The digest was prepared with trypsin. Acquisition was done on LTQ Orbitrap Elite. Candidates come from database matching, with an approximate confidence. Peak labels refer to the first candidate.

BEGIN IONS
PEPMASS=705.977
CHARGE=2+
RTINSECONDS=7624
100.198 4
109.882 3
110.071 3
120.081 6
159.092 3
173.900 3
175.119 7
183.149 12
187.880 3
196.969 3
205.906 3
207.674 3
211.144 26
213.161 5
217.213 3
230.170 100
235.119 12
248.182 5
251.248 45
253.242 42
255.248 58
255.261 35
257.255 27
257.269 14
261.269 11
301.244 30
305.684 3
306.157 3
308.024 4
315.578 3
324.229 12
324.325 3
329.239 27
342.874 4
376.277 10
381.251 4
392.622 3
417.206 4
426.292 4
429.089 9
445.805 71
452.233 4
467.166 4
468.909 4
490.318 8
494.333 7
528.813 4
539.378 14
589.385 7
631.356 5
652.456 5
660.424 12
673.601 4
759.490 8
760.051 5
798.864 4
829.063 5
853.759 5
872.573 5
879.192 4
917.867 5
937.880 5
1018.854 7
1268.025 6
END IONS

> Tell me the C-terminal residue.
K (lysine).

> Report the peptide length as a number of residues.
Number of residues: 9.

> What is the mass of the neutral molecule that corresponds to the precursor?
1409.939 Da, obtained as 2 × (m/z − 1.00728).

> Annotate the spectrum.
- intact tag, 230.17
- a(1), 301.24
- b(1), 329.24
- y(1), 376.28
- b(2), 426.29
- y(2), 490.32
- b(3), 539.38
- y(3), 589.39
- b(4), 652.46
- y(4), 660.42
- y(5), 759.49
- y(6), 872.57

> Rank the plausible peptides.
(+229.16)-VPIIVAVNK(+229.16)
Probability correct: 99%